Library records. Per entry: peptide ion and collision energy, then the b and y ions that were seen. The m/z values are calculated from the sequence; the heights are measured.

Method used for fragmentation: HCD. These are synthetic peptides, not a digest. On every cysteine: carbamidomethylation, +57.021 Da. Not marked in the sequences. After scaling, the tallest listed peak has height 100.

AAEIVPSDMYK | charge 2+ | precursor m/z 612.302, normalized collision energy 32
143.081 = 26 (b2)
147.113 = 5 (y1)
272.124 = 42 (b3)
310.176 = 4 (y2)
370.668 = 10 (y6^2)
385.208 = 17 (b4)
420.202 = 1 (y7^2)
441.217 = 8 (y3)
484.277 = 3 (b5)
556.244 = 3 (y4)
643.276 = 4 (y5)
740.328 = 100 (y6)
839.397 = 39 (y7)
952.481 = 15 (y8)
1081.523 = 5 (y9)

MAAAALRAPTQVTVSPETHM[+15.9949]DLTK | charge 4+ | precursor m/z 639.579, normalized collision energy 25
147.113 = 5 (y1)
203.085 = 74 (b2)
248.160 = 4 (y2)
274.122 = 51 (b3)
343.194 = 1 (b7^2)
345.159 = 18 (b4)
361.245 = 4 (y3)
378.713 = 1 (b8^2)
380.687 = 2 (y6^2)
416.196 = 8 (b5)
431.210 = 5 (y7^2)
458.891 = 1 (y12^3)
476.271 = 5 (y4)
477.763 = 2 (b10^2)
529.280 = 3 (b6)
534.599 = 2 (y14^3)
541.792 = 7 (b11^2)
544.258 = 25 (y9^2)
587.774 = 27 (y10^2)
591.327 = 4 (b12^2)
600.633 = 4 (y16^3)
623.307 = 4 (y5)
624.312 = 5 (y17^3)
637.308 = 10 (y11^2)
641.850 = 2 (b13^2)
676.346 = 11 (y18^3)
685.381 = 3 (b7)
687.832 = 21 (y12^2)
714.040 = 29 (y19^3)
737.366 = 15 (y13^2)
737.719 = 53 (y20^3)
760.366 = 3 (y6)
761.398 = 55 (y21^3)
785.078 = 100 (y22^3)
801.396 = 4 (y14^2)
808.757 = 42 (y23^3)
861.413 = 2 (y7)
1082.578 = 2 (b11)
1087.509 = 19 (y9)
1174.541 = 13 (y10)
1273.609 = 4 (y11)
1374.657 = 3 (y12)

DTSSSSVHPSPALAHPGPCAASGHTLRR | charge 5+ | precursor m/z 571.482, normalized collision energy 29
175.119 = 8 (y1)
217.082 = 33 (b2)
409.212 = 3 (y11^3)
460.570 = 51 (y13^3)
506.257 = 10 (y14^3)
567.630 = 3 (y16^3)
591.309 = 4 (y17^3)
613.315 = 8 (y11^2)
623.660 = 28 (y18^3)
641.825 = 13 (y12^2)
652.671 = 11 (y19^3)
669.320 = 3 (b14^2)
685.022 = 44 (y20^3)
690.352 = 100 (y13^2)
730.708 = 13 (y21^3)
758.881 = 8 (y14^2)
794.400 = 5 (y15^2)
934.987 = 4 (y18^2)
978.503 = 5 (y19^2)
1027.029 = 5 (y20^2)

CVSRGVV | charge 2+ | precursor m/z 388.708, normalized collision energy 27
118.086 = 14 (y1)
217.155 = 1 (y2)
252.123 = 1 (b4^2)
260.106 = 6 (b2)
274.176 = 1 (y3)
280.634 = 6 (b5^2)
308.692 = 1 (y6^2)
330.168 = 5 (b6^2)
347.138 = 1 (b3)
430.277 = 3 (y4)
503.239 = 2 (b4)
517.309 = 100 (y5)
560.261 = 12 (b5)
616.378 = 20 (y6)
659.329 = 14 (b6)

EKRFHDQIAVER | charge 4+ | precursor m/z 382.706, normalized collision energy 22
175.119 = 11 (y1)
202.119 = 4 (y3^2)
237.637 = 2 (y4^2)
271.805 = 1 (b6^3)
294.179 = 1 (y5^2)
304.162 = 29 (y2)
314.491 = 4 (b7^3)
349.690 = 1 (b5^2)
352.186 = 2 (b8^3)
375.865 = 2 (b9^3)
403.230 = 100 (y3)
407.204 = 9 (b6^2)
415.722 = 5 (y7^2)
471.233 = 93 (b7^2)
474.267 = 49 (y4)
484.251 = 2 (y8^2)
527.775 = 59 (b8^2)
563.294 = 21 (b9^2)
587.351 = 1 (y5)
612.828 = 1 (b10^2)
698.373 = 1 (b5)
813.400 = 1 (b6)

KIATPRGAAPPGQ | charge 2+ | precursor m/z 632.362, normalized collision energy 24
147.076 = 26 (y1)
242.186 = 15 (b2)
301.151 = 15 (y3)
313.223 = 5 (b3)
398.203 = 100 (y4)
414.271 = 7 (b4)
469.241 = 4 (y5)
482.290 = 24 (b10^2)
530.817 = 20 (b11^2)
559.327 = 16 (b12^2)
568.315 = 11 (y12^2)
795.484 = 6 (b8)
850.453 = 25 (y9)
866.521 = 65 (b9)
963.573 = 8 (b10)
1022.538 = 38 (y11)
1117.648 = 4 (b12)
1135.622 = 18 (y12)

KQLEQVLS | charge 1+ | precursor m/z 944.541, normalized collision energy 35
219.134 = 8 (y2)
257.161 = 48 (b2)
370.245 = 75 (b3)
446.261 = 7 (y4)
499.287 = 48 (b4)
627.346 = 55 (b5)
688.388 = 4 (y6)
726.414 = 100 (b6)
839.499 = 50 (b7)